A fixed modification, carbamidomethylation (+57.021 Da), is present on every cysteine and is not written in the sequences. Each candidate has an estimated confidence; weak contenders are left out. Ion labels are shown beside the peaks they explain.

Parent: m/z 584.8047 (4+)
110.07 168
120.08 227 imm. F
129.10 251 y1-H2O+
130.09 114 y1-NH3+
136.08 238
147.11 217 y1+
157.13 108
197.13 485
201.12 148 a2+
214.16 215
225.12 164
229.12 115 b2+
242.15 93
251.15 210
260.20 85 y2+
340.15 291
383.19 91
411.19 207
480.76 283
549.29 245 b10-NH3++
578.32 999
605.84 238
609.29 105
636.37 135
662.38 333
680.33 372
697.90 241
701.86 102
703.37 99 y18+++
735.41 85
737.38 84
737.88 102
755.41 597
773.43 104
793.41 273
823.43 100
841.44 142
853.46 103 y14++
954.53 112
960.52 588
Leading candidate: IDDSSLELLKNEFNNDKTLK
Estimated confidence: weak, 60%
Neutral mass: 2335.190 Da

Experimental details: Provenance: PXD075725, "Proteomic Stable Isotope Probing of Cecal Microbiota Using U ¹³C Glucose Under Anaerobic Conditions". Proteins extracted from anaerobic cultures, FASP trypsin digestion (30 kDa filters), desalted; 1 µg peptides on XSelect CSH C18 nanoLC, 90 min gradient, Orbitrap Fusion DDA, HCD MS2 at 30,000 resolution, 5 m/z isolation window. Conditions of this sample: organism: mouse cecal microbiota; treatment: 100% U-13C glucose labelling; medium: deoxygenated M9 medium with 0.3 g/L sodium thioglycolate; setting: anaerobic incubation. Digestion protease: trypsin. These are HCD spectra acquired on Orbitrap Fusion Lumos.